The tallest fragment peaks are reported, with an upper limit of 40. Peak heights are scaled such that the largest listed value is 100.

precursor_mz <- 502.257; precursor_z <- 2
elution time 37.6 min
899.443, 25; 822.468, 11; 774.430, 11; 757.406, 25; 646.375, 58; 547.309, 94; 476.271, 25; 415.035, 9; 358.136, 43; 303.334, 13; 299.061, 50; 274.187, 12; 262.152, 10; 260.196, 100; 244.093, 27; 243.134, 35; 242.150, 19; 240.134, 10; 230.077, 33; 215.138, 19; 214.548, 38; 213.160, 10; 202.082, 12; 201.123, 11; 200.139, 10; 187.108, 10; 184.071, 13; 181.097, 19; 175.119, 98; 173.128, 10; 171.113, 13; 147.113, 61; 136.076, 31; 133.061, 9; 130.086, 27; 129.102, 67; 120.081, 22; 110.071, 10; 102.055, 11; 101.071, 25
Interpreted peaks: 101.07 = immonium Q, 129.10 = y1-H2O, 130.09 = y1-NH3, 147.11 = y1, 171.11 = int(VA), 202.08 = a2, 230.08 = b2, 244.09 = int(DQ), 260.20 = y2, 358.14 = b3, 476.27 = y4, 547.31 = y5, 646.38 = y6, 757.41 = y7-NH3, 774.43 = y7
Potential peptides:
1) NDQVATDLK, 0.99
Modified residues: none
Chemical formula: C41H70N12O17
Share of listed intensity explained: 55%
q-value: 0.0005
Residues the ladder does not order: N1-D2, T6-D7

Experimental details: Cleavage enzyme: trypsin. Instrument used: Q Exactive HF.